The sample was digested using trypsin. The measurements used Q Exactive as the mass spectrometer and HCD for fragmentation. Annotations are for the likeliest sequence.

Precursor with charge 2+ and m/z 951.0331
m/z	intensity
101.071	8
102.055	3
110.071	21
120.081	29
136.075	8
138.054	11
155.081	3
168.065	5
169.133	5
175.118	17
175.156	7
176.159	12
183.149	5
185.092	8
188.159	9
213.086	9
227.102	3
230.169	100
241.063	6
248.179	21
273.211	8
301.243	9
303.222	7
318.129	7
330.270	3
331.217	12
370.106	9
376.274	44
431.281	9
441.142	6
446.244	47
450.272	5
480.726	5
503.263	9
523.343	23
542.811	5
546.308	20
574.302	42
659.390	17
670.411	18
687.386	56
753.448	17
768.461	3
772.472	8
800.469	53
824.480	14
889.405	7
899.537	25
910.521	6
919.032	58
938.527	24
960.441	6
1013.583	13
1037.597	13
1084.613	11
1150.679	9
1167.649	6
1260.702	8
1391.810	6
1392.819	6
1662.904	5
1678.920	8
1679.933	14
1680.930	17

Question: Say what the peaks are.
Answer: y1 = 376.274, y2 = 523.343, y3 = 670.411, b1 = 331.217, b2 = 446.244, b3 = 503.263, b4 = 574.302, b5 = 687.386, b6 = 800.469, b7 = 899.537, b8 = 1013.583, b9 = 1084.613, y4-CH4SO = 753.448, y5-CH4SO = 824.480, y6-CH4SO = 938.527, y7-CH4SO = 1037.597, y8-CH4SO = 1150.679, b10-CH4SO = 1167.649, a1 = 303.222, a4 = 546.308, a5 = 659.390, a6 = 772.472, p-CH4SO²⁺ = 919.032, imm. F = 120.081, cleaved tag = 230.169

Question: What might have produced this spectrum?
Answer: [TMT6plex]-TDGALLVNAM[Oxidation]FFK[TMT6plex] (confidence 99%)

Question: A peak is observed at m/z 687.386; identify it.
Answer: The peak at m/z 687.386 belongs to b5, i.e. the first 5 residues (TDGAL), charge 1+.